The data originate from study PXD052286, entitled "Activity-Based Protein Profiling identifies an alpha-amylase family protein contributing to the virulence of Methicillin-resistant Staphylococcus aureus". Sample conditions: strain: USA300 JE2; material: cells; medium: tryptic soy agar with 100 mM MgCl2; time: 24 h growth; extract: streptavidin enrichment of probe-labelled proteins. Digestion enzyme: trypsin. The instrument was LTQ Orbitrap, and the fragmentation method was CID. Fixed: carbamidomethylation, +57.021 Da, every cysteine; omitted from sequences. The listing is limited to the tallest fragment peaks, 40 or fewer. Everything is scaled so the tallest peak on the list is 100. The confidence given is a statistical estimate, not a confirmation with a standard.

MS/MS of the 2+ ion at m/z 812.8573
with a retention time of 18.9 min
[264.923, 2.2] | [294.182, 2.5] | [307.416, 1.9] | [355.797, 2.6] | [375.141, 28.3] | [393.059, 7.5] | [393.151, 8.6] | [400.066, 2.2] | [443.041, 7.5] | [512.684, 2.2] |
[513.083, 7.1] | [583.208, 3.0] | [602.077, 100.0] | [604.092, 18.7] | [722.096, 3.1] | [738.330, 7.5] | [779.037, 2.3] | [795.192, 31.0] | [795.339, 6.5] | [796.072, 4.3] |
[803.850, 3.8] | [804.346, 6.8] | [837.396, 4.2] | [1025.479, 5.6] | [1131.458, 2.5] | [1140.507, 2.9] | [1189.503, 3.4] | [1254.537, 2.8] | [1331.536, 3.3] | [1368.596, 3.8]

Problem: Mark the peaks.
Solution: 294.182 y2 | 583.208 b6-NH3 | 738.330 y6 | 803.850 precursor-H2O^2 | 804.346 precursor-NH3^2 | 837.396 y7 | 1025.479 y9 | 1131.458 b11 | 1140.507 y10 | 1254.537 y11 | 1331.536 b13 | 1368.596 y12

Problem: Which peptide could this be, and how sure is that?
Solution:
  AGQNNDSTVEDAEFK (confidence 99%)

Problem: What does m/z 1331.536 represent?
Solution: m/z 1331.536 represents b13, namely the first 13 residues (AGQNNDSTVEDAE), charge 1+.